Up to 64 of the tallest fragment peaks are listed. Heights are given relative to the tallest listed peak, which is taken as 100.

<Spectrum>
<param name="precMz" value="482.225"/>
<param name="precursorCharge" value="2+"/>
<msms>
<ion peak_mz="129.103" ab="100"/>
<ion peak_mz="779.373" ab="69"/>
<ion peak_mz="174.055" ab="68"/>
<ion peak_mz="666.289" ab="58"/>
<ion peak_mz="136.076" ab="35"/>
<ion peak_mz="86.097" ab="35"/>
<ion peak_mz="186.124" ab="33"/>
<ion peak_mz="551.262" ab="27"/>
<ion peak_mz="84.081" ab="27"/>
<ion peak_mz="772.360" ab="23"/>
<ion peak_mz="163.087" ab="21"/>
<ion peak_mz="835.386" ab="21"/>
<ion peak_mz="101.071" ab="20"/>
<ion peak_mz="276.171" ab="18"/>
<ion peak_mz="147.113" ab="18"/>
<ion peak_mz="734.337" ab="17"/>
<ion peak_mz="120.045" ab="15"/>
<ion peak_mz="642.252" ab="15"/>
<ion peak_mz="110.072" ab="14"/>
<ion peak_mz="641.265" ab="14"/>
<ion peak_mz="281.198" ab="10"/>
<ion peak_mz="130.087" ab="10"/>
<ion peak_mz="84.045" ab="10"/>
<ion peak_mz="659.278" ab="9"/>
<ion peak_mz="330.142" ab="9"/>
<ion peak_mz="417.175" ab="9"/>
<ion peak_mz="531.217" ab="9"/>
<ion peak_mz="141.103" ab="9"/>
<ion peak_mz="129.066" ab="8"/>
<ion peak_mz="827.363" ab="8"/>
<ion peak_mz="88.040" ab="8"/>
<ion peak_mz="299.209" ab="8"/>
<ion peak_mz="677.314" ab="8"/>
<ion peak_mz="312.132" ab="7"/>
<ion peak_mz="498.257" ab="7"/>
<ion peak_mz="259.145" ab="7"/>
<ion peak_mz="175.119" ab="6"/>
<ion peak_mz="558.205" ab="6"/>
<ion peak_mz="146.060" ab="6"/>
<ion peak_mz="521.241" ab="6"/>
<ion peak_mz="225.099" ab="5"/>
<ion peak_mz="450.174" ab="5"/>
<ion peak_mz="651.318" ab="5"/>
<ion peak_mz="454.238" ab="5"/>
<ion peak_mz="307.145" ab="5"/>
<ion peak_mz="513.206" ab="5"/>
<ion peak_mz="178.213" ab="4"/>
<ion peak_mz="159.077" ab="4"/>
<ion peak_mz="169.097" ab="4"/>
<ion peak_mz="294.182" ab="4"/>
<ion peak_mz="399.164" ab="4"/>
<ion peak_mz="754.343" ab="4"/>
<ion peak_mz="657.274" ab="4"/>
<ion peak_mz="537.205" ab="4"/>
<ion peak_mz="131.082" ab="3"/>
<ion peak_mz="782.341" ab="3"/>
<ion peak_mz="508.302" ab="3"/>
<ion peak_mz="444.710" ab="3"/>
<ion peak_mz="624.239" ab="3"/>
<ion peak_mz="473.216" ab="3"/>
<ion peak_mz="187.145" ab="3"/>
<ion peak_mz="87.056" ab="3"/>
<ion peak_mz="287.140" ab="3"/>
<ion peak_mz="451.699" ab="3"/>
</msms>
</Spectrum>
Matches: unknown
Neutral mass: 962.435 Da

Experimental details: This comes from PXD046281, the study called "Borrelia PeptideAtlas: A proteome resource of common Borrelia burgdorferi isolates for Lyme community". The analysed material came from Borreliella burgdorferi. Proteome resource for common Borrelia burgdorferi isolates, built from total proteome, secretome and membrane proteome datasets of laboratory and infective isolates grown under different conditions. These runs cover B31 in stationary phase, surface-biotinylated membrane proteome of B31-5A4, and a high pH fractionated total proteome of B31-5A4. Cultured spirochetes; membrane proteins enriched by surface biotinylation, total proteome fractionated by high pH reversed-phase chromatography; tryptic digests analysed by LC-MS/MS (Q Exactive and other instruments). Recorded for this sample: run type: fraction series; strain: B31-5A4; extract: total proteome, high pH reversed-phase fractionation; fraction: fraction 13.